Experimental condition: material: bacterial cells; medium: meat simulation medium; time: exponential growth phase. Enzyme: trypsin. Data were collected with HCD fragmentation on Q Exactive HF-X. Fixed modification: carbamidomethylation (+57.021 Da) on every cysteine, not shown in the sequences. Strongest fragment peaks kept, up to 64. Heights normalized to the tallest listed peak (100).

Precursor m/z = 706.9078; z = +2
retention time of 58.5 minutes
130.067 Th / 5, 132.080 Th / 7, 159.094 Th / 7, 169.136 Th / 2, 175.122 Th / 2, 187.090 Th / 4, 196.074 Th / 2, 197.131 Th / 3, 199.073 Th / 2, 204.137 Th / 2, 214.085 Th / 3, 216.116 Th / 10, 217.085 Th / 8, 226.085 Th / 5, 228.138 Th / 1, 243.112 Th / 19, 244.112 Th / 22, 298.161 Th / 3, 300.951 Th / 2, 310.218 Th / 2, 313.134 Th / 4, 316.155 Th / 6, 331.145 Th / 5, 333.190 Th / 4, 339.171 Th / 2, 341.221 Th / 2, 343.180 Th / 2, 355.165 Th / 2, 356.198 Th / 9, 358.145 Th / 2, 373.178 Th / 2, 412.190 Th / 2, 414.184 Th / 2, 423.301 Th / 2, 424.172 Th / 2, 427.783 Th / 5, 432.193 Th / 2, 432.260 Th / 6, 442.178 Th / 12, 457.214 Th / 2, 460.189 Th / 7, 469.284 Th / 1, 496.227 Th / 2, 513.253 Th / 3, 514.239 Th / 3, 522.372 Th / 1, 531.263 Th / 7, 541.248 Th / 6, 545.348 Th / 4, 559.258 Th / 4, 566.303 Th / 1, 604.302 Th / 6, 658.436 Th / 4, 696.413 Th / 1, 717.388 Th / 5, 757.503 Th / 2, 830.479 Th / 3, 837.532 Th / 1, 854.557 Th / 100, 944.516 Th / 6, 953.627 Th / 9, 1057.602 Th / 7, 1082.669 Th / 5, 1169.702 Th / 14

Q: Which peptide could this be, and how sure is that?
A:
1. GWSEVPVLIVSAR | 99%

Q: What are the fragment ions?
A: 175.122 = y1; 333.190 = y3; 432.260 = y4; 545.348 = y5; 658.436 = y6; 757.503 = y7; 854.557 = y8; 427.783 = y8(2+); 953.627 = y9; 1082.669 = y10; 1169.702 = y11; 244.112 = b2; 331.145 = b3; 460.189 = b4; 559.258 = b5; 837.532 = y8-17; 313.134 = b3-18; 442.178 = b4-18; 541.248 = b5-18; 216.116 = a2; 432.193 = a4; 531.263 = a5; 169.136 = VP-28 internal; 197.131 = VP internal; 199.073 = SE-18 internal; 217.085 = SE internal; 310.218 = PVL internal; 316.155 = SEV internal; 423.301 = PVLI internal; 522.372 = PVLIV internal; 159.094 = imm W
Apparently also in the isolation window: NQILNIIGDVEGK/2 at m/z 706.90, with 204.137 = y2; 243.112 = b2; 356.198 = b3; 469.284 = b4; 604.302 = y6; 696.413 = b6; 717.388 = y7; 944.516 = y9; 1057.602 = y10